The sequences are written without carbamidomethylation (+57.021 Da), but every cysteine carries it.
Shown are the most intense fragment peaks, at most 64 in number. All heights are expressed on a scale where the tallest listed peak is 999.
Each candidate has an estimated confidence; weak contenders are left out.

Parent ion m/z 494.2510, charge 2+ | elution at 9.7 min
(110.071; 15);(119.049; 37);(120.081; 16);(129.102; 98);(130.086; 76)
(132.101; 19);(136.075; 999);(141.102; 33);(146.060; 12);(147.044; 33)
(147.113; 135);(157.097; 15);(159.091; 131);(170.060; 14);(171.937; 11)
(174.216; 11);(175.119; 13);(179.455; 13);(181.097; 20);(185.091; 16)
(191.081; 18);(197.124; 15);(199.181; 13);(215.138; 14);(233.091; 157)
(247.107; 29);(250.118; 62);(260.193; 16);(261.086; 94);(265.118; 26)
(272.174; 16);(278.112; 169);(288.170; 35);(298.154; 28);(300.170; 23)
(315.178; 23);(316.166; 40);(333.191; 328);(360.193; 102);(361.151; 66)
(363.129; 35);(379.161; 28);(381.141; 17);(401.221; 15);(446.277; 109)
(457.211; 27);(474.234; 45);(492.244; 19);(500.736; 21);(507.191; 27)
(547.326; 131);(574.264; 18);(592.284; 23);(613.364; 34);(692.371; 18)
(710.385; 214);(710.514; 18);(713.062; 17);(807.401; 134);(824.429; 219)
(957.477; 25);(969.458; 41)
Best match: YNYTLWK [high]
PTMs: none | Monoisotopic mass: 986.4862 Da | Precursor error: +1.3 ppm | Share of listed intensity explained: 76% | Bonds covered: 6 of 6 | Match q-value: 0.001 | Residues whose order the peaks leave open: none
Annotated peaks:
y_1 +K: 147.11
y_2 +W: 333.19
y_3 +L: 446.28
y_4 +T: 547.33
y_5 +Y: 710.39
y_6 +N: 824.43
b_2 +YN: 278.11
y_1-18: 129.10
y_1-17: 130.09
y_2-17: 316.17
y_5-18: 692.37
y_6-17: 807.40
b_2-17: 261.09
a_2: 250.12
int. TL: 215.14
int. YT-18: 247.11
int. YT: 265.12
int. LW-28: 272.17
int. LW: 300.17
int. NYT-18: 361.15
int. NYT: 379.16
int. TLW: 401.22
int. NYTL: 492.24
imm Y: 136.08
imm W: 159.09

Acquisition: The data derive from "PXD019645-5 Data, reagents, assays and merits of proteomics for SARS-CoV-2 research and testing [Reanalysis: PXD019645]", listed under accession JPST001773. Deep-scale proteomes of cell line models used in SARS-CoV-2 research (Calu-3, Caco-2, ACE2-transfected A549, Vero E6) and proteome changes upon viral infection of Vero E6 cells, reanalysed here. Digest: trypsin. Spectra were acquired on Orbitrap Fusion Lumos.